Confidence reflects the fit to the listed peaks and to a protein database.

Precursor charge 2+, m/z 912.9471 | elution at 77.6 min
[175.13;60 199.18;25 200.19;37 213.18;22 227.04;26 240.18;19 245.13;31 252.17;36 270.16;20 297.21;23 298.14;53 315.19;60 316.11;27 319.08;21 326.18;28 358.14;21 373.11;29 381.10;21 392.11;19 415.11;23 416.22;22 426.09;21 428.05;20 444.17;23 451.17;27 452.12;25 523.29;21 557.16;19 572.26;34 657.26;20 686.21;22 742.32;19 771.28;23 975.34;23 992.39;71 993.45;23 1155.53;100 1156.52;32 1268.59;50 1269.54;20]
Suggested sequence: EDAQLLYGFNNKQER
ID confidence: 99%
Also possible: none close
Chemical formula: C79H121N23O27 | Calculated monoisotopic mass: 1823.8802 Da | Mass error: -0.3 ppm | Cleavages seen: 7 of 14 | Species: Escherichia coli | Observed mass: 1823.880 Da | Residues the ladder does not order: E1-D2, G8-E14
Fragment ions: 175.13 y1+; 227.04 b2-H2O+; 245.13 b2+; 298.14 b3-H2O+; 316.11 b3+; 415.11 y3-NH3+; 426.09 b4-H2O+; 444.17 b4+; 557.16 b5+; 657.26 y5-NH3+; 771.28 y6-NH3+; 992.39 y8+; 993.45 y8+ iso1; 1155.53 y9+; 1156.52 y9+ iso1; 1268.59 y10+; 1269.54 y10+ iso1

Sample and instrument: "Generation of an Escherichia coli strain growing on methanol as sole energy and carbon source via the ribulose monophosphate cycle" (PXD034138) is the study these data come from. This sample is of Escherichia coli origin. Experimental condition: material: cells. The enzyme used for digestion was trypsin. The spectra were recorded on Orbitrap Fusion Lumos. Fragment tolerance: 0.5 m/z.